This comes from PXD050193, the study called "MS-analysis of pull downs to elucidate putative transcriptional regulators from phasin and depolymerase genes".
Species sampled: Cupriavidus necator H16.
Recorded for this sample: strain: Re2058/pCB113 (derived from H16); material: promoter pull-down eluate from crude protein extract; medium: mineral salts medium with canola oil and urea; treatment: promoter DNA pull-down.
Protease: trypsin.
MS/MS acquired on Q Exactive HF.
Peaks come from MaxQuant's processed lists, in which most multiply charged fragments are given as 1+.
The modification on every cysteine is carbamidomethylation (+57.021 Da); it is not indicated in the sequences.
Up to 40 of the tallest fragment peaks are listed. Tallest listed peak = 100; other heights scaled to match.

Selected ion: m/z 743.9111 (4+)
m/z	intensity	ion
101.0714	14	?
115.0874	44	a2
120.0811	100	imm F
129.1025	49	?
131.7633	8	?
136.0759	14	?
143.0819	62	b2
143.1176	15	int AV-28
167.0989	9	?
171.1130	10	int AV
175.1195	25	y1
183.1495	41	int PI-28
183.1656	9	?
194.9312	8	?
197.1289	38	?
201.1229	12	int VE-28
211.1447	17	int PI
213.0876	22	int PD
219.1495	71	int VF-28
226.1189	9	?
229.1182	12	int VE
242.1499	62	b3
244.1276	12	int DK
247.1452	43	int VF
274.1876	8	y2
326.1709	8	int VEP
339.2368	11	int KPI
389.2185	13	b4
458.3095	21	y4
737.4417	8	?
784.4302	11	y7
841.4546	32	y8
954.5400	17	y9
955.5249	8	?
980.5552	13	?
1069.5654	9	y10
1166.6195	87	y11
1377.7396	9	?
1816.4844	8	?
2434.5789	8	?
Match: AAVFVEPGRIELADKPIPDIGPNDALVR
P(correct): 90%
Could also be: n/a
PTMs: none
Formula: C134H218N36O40
Calculated monoisotopic mass: 2971.6131 Da
Mass error: +0.7 ppm
Explained intensity: 78%
Bonds covered: 11 of 27
From protein: Alcohol dehydrogenase (adh, Q0KDL6)
Residues: 7-34
Observed mass: 2971.615 Da